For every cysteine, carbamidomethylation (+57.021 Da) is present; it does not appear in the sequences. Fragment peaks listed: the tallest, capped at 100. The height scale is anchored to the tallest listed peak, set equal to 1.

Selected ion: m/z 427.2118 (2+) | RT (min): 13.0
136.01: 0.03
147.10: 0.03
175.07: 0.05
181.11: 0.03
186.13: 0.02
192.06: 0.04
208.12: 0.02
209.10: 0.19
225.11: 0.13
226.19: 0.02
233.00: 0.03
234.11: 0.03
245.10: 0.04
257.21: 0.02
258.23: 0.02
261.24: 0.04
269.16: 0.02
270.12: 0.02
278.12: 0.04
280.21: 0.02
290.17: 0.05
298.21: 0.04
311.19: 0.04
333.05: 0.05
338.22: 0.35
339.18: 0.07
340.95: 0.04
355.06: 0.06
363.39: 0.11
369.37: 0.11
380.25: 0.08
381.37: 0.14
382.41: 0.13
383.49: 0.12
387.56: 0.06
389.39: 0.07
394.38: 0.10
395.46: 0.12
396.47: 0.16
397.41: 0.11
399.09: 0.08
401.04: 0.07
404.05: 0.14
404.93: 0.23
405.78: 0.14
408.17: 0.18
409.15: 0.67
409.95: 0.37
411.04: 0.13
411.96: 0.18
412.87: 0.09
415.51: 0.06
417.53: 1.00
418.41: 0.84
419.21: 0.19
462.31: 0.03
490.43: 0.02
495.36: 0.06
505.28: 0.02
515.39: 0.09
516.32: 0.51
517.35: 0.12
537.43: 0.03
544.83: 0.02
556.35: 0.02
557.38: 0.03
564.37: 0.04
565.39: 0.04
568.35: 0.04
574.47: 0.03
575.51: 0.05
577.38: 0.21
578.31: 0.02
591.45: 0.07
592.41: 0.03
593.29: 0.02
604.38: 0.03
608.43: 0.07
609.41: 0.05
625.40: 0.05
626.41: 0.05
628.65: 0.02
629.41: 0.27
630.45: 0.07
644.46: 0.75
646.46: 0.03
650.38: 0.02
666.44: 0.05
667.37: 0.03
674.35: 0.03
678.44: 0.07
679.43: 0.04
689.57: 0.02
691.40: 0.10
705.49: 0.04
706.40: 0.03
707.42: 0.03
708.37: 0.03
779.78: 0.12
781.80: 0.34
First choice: SHIPEDR
Est. probability: 98%
Other contenders: none close
Calculated monoisotopic mass: 852.4090 Da
Precursor error: +0.1 ppm
Matched intensity: 16%
Backbone bonds with an ion: 5 of 6
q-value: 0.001
Source protein: ABC transporter family protein (TS59_0010, A0AAE2JT38)
Protein positions: 347-353
Termini: one end was not made by the enzyme
Residues whose order the peaks leave open: S1-H2
Matched peaks:
* 175.07 = y1
* 225.11 = b2
* 290.17 = y2
* 338.22 = b3
* 419.21 = y3
* 516.32 = y4
* 517.35 = y4 13C
* 564.37 = b5
* 629.41 = y5
* 630.45 = y5 13C

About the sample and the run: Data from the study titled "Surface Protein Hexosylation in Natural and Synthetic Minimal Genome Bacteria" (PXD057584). Species listed for the study: Mycoplasmoides genitalium G37 and Mycoplasma mycoides subsp. capri str. GM12. The sample: strain: JCVI-Syn3A; material: membrane-enriched cell fraction; genotype: synthetic minimal genome; medium: SP4 medium with 3 mg/mL maltose; time: stationary phase; extract: trypsin/Lys-C digest, C18 cleanup. The digesting enzyme was trypsin. What were the spectra measured on? LTQ Orbitrap Velos Pro. Fragment masses are of low resolution, good to about 0.5 m/z.